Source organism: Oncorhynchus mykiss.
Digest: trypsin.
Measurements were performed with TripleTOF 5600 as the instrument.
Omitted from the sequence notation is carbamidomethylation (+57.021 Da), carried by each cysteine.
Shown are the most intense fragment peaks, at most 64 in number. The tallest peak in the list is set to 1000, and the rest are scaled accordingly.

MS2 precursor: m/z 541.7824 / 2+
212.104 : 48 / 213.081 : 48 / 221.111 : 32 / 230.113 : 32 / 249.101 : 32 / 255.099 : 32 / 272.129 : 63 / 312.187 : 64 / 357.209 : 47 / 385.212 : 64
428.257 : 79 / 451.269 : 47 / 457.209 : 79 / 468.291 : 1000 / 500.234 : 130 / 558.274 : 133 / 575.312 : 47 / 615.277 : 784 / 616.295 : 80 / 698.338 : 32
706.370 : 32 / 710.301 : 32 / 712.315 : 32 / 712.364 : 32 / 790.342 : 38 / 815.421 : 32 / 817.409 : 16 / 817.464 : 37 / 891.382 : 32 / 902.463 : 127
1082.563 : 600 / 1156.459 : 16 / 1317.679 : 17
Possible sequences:
1. DRLDDPPVR	good
Elemental formula: C45H75N15O16 | Calculated monoisotopic mass: 1081.5516 Da | Backbone bonds with an ion: 5 of 8 | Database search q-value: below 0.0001 | Source protein: Ig-like domain-containing protein (LOC110520565, A0A8K9V1L5)
Fragment matches: 468.291: y4; 698.338: y6; 272.129: b2; 385.212: b3; 500.234: b4; 615.277: b5; 712.315: b6; 451.269: y4-NH3